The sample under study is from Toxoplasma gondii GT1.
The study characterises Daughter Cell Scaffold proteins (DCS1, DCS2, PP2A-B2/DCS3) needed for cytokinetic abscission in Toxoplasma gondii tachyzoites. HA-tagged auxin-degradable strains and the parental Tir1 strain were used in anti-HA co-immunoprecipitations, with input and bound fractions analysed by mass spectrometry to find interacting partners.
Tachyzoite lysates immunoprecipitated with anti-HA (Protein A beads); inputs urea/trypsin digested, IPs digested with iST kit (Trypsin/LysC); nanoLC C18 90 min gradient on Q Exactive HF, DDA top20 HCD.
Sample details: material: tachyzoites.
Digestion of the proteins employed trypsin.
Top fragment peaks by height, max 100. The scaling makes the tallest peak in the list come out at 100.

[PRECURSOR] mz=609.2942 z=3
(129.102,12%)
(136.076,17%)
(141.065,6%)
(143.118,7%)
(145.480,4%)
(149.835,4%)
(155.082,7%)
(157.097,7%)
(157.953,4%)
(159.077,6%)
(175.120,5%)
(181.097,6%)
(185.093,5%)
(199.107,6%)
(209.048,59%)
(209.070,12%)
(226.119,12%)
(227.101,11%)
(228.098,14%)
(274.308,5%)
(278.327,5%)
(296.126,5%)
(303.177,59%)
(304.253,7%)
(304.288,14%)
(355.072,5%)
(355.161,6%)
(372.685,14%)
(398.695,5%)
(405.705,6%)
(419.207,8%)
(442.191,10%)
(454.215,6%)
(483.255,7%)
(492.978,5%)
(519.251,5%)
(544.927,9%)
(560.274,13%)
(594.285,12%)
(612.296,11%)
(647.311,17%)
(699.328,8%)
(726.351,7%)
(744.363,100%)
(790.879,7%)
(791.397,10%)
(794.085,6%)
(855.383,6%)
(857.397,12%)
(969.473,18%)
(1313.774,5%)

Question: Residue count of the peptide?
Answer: 17 residues.

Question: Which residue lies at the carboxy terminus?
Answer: R, arginine.

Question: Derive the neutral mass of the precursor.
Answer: 1824.861 Da, from (m/z − 1.00728) × 3.

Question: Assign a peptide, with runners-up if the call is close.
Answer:
1. ASSPEQKEPQPSAADQR: 0.99

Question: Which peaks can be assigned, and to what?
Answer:
175.120,y_1
303.177,y_2
560.274,y_5
647.311,y_6
744.363,y_7
372.685,y_7++
969.473,y_9
790.879,y_14++
159.077,b_2
857.397,b_8
726.351,y_7-H2O
855.383,y_8-NH3
141.065,b_2-H2O
228.098,b_3-H2O
157.097,int(SP-CO)
185.093,int(SP)
199.107,int(PE-CO)
226.119,int(PQ)
227.101,int(PE)
355.161,int(PEQ)
442.191,int(SPEQ)
483.255,int(PEQK)
612.296,int(PEQKE)

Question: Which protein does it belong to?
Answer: GTPase activating protein for Arf protein (TGGT1_309220, S7W7Q4), residues 216 to 232.

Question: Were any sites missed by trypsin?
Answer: The sequence shows 1: after K7.

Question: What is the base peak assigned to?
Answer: The peak at m/z 744.363 is the ion y_7, which here means the last 7 residues (PSAADQR), charge 1+.

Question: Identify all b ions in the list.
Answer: b2 and b8.